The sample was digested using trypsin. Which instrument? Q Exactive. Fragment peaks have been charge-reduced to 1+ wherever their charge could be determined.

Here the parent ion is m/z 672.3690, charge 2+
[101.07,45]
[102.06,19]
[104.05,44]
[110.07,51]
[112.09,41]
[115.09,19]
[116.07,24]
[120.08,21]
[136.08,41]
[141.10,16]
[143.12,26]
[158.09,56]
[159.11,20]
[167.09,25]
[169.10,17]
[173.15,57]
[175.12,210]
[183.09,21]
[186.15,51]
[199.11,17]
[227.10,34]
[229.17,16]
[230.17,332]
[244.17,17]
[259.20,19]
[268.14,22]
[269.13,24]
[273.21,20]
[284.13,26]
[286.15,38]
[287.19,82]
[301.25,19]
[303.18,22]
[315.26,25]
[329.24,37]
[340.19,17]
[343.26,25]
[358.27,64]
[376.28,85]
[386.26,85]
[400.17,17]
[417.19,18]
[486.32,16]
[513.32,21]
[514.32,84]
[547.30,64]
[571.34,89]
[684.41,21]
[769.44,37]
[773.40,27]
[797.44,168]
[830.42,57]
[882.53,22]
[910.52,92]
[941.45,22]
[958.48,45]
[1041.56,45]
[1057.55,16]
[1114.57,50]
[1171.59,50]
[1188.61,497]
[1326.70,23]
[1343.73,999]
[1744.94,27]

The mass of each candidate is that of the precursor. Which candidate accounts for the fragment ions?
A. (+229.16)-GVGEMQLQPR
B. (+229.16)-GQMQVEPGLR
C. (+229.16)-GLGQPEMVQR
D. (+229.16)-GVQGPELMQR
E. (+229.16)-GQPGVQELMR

Answer D: (+229.16)-GVQGPELMQR. The matched b and y ions number 6 for A, 3 for B, 5 for C, 14 for D and 3 for E.

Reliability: 99%
Fragment ions: 101.07 Imm-Q, 102.06 Imm-E, 104.05 Imm-M, 112.09 Imm-R-NH3, 158.09 y1-NH3, 175.12 y1, 230.17 whole tag, 259.20 a1, 284.13 int GPE, 286.15 y2-NH3, 287.19 b1, 303.18 y2, 340.19 int PEL, 358.27 a2, 386.26 b2, 417.19 y3-NH3, 486.32 a3, 514.32 b3, 547.30 y4, 571.34 b4, 769.44 a6, 773.40 y6, 797.44 b6, 830.42 y7, 882.53 a7, 910.52 b7, 941.45 y8-NH3, 958.48 y8, 1041.56 b8, 1057.55 y9, 1343.73 precursor